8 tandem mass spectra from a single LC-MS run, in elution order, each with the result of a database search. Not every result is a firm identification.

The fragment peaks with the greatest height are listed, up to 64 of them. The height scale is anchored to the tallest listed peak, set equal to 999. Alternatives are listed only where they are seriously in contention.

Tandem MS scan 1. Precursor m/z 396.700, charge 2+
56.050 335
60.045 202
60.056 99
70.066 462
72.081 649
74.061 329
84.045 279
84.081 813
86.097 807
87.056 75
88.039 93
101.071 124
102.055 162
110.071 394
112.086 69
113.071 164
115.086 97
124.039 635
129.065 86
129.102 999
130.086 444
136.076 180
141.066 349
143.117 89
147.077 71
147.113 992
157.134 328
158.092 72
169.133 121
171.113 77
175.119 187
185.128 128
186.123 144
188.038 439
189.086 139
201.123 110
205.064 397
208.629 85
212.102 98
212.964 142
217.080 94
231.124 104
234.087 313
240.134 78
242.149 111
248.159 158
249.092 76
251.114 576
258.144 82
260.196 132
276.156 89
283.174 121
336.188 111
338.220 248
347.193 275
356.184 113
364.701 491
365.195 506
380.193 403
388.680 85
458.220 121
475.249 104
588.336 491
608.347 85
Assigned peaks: 147.113 [y1 +K]; 276.156 [y2 +E]; 347.193 [y3 +A]; 475.249 [y4 +Q]; 588.336 [y5 +L]; 205.064 [b2 +GM(ox)]; 129.102 [y1-H2O]; 130.086 [y1-NH3]; 258.144 [y2-H2O]; 458.220 [y4-NH3]; 141.066 [b2-CH4SO]; 364.701 [parent-CH4SO++]; 84.045 [immonium E-H2O]; 84.081 [immonium K-NH3]; 86.097 [immonium L/I]; 101.071 [immonium Q]; 102.055 [immonium E]
Suggested sequence: GM(ox)LQAEK [90%]
PTMs: oxidation on M2
Cleavages seen: 5 of 6
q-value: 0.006

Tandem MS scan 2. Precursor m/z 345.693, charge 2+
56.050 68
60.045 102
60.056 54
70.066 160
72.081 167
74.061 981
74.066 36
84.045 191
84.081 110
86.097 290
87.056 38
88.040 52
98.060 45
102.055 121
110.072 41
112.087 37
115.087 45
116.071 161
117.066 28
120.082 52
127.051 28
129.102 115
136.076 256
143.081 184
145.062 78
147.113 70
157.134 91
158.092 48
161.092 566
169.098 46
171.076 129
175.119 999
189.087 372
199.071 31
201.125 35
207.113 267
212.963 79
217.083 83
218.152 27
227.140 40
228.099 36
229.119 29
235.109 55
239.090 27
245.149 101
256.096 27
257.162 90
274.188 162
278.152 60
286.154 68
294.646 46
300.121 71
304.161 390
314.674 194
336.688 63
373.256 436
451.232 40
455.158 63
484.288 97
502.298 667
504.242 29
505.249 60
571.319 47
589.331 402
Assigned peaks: 147.113 [y1 +K]; 502.298 [y6]; 589.331 [y7 +S]; 189.087 [b2 +TS]; 129.102 [y1-H2O]; 571.319 [y7-H2O]; 171.076 [b2-H2O]; 228.099 [b3-H2O]; 74.061 [a1]; 161.092 [a2]; 336.688 [parent-H2O++]; 60.045 [immonium S]; 72.081 [immonium V]; 84.081 [immonium K-NH3]
Suggested sequence: TSGAGAVK [35%]

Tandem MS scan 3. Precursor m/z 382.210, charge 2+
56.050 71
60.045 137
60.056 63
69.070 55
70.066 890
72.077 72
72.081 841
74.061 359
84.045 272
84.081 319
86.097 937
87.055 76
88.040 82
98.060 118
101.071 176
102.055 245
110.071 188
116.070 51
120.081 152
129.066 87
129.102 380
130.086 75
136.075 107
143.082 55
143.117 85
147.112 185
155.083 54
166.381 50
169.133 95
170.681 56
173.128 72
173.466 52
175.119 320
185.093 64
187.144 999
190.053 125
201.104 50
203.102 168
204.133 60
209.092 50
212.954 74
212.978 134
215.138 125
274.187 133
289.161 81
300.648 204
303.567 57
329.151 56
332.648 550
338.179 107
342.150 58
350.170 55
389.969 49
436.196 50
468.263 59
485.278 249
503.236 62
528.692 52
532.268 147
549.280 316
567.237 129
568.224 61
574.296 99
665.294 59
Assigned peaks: -
Suggested sequence: unknown

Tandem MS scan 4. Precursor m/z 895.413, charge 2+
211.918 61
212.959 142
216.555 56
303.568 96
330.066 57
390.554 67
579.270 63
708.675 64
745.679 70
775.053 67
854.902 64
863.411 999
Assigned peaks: -
Suggested sequence: no confident match

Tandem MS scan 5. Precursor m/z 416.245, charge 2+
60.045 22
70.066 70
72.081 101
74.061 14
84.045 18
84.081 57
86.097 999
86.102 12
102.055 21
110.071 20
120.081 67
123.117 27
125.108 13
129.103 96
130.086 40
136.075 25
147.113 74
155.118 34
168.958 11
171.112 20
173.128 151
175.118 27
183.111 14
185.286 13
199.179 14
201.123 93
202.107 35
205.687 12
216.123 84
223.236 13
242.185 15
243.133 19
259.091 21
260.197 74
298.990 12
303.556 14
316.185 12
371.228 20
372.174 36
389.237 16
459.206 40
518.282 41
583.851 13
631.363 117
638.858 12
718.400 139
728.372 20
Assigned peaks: 147.113 [y1 +K]; 260.197 [y2 +I]; 389.237 [y3 +E]; 518.282 [y4 +E]; 631.363 [y5 +L]; 316.185 [y5++]; 718.400 [y6 +S]; 201.123 [b2 +LS]; 129.103 [y1-H2O]; 130.086 [y1-NH3]; 242.185 [y2-H2O]; 371.228 [y3-H2O]; 183.111 [b2-H2O]; 173.128 [a2]; 243.133 [LE internal]; 259.091 [EE internal]; 372.174 [LEE internal]; 459.206 [SLEE internal]; 60.045 [immonium S]; 84.045 [immonium E-H2O]; 84.081 [immonium K-NH3]; 86.097 [immonium L/I]; 102.055 [immonium E]
Suggested sequence: LSLEEIK [95%]
PTMs: none
Cleavages seen: 6 of 6
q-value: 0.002

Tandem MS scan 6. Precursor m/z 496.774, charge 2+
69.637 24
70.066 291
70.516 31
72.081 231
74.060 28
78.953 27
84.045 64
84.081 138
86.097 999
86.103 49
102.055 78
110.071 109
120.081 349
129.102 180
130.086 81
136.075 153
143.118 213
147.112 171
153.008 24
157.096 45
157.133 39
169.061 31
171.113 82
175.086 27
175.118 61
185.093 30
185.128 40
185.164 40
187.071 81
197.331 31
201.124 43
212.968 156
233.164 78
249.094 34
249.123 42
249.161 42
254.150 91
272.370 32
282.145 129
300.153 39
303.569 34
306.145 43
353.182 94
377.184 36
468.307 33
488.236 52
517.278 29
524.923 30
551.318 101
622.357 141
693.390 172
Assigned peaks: 147.112 [y1 +K]; 551.318 [y5]; 622.357 [y6 +A]; 693.390 [y7 +A]; 187.071 [b2 +EG]; 300.153 [b3 +I]; 129.102 [y1-H2O]; 130.086 [y1-NH3]; 169.061 [b2-H2O]; 282.145 [b3-H2O]; 353.182 [b4-H2O]; 102.055 [a1]; 143.118 [GI-CO internal]; 157.133 [IA-CO internal]; 171.113 [GI internal]; 185.128 [IA internal]; 306.145 [ASF internal]; 377.184 [AASF internal]; 72.081 [immonium V]; 84.045 [immonium E-H2O]; 84.081 [immonium K-NH3]; 86.097 [immonium L/I]; 120.081 [immonium F]
Suggested sequence: EGIAASFAVK [85%]
PTMs: none
Cleavages seen: 5 of 9
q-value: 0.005

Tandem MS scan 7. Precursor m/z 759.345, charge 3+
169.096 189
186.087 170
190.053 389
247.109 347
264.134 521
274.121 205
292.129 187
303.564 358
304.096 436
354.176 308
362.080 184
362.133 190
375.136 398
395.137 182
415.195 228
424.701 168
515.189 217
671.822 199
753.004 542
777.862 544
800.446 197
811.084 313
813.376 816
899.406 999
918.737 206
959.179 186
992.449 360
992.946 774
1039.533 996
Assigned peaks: -
Suggested sequence: unassigned

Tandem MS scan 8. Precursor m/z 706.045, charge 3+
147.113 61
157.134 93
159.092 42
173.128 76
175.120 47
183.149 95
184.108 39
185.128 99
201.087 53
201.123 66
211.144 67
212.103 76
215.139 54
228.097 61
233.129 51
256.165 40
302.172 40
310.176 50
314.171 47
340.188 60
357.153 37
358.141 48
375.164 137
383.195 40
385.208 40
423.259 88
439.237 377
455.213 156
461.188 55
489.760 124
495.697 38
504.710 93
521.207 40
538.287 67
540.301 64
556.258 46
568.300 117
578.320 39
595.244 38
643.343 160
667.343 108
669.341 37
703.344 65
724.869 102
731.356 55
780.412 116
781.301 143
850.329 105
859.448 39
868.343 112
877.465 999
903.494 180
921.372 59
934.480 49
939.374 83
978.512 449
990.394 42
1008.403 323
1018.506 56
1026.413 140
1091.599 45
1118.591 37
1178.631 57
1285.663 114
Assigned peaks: -
Suggested sequence: unidentified

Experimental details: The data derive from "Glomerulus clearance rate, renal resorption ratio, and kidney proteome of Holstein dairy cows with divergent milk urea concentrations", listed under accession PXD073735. Biological source: Bos taurus. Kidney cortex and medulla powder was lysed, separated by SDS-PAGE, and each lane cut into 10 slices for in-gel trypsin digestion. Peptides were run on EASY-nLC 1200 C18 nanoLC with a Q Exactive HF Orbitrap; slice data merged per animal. Recorded for this sample: strain: German Holstein; material: kidney cortex and medulla; medium: total mixed ration, 15% crude protein. Digestion was done with trypsin. Data acquired on Q Exactive HF.